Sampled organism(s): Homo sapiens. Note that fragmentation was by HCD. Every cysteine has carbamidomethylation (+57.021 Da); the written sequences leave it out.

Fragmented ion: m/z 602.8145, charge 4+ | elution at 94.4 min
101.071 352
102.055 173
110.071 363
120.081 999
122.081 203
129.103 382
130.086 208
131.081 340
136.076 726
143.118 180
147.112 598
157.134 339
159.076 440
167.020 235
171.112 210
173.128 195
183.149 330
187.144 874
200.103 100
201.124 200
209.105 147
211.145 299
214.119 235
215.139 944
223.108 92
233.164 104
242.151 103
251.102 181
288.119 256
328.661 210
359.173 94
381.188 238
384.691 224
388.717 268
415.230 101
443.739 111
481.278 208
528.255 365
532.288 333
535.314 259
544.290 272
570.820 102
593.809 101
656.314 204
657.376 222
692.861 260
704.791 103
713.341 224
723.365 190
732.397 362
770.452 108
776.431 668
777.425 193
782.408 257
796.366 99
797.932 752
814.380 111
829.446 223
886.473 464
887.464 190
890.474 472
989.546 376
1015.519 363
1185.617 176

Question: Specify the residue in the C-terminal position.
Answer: Lysine (K)

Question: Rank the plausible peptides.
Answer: HATAFQGTPLAQAVEGPSENVRK, probability 99%

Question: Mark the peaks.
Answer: immonium Q at 101.071 | immonium E at 102.055 | immonium H at 110.071 | immonium F at 120.081 | y(1)-H2O at 129.103 | y(1)-NH3 at 130.086 | y(1) at 147.112 | b(2) at 209.105 | b(6)(2+) at 328.661 | b(4) at 381.188 | y(7)(2+) at 415.230 | y(8)(2+) at 443.739 | internal-PLAQA at 481.278 | b(5) at 528.255 | y(15)(3+) at 532.288 | b(6) at 656.314 | y(13)(2+) at 692.861 | b(7) at 713.341 | y(6) at 732.397 | b(8)-H2O at 796.366 | y(15)(2+) at 797.932 | b(8) at 814.380 | y(7) at 829.446 | y(8) at 886.473 | y(9) at 1015.519 | y(11) at 1185.617

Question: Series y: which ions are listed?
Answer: y1, y6, y7, y8, y9, y11, y13 and y15.

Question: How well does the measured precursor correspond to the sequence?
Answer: Calculated m/z 602.8134 implies an error of +1.9 ppm.